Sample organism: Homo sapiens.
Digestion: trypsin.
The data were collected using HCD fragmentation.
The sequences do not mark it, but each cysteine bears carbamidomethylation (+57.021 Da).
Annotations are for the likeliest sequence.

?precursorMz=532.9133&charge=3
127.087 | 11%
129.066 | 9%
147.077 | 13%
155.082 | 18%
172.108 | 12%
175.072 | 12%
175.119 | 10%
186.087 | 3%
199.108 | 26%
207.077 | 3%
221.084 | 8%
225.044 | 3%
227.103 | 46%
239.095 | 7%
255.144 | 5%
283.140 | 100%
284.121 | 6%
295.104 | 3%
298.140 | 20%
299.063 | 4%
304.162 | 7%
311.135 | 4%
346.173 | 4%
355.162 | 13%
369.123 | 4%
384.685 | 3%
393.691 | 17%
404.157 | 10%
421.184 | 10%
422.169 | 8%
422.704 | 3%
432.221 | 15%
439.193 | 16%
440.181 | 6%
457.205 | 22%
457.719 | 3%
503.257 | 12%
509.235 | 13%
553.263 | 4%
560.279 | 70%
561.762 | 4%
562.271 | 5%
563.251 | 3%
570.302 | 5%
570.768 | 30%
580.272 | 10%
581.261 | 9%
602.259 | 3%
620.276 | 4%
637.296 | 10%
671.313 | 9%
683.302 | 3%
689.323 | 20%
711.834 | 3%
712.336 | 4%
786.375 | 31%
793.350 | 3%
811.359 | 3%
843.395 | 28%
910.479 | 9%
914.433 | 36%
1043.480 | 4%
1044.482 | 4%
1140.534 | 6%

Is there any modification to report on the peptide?
Modifications to report: none.

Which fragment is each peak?
ion	m/z
int(PG-28)	127.087
int(AG)	129.066
a2	147.077
int(PG)	155.082
b2	175.072
y1	175.119
int(GQ)	186.087
int(PE-28)	199.108
int(PE)	227.103
int(PGQ)	283.140
int(PEA)	298.140
y2	304.162
b4-18	311.135
int(QPE)	355.162
y7-18^2	384.685
y7^2	393.691
y3	432.221
b5-18	439.193
b5-17	440.181
b5	457.205
y9^2	457.719
y4	503.257
int(PGQPE)	509.235
y5	560.279
y11-18^2	561.762
y11^2	570.768
int(PGQPEA)	580.272
int(PEAGPE)	581.261
y6-18	671.313
b7	683.302
y6	689.323
y14^2	711.834
y14^2 isotope	712.336
y7	786.375
b9-18	793.350
b9	811.359
y8	843.395
y9	914.433
y10	1043.480
y10 isotope	1044.482
y11	1140.534

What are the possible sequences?
SSPGQPEAGPEGAQER
How sure: almost certain

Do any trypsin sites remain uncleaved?
No.

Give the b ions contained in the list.
b2, b5, b7 and b9.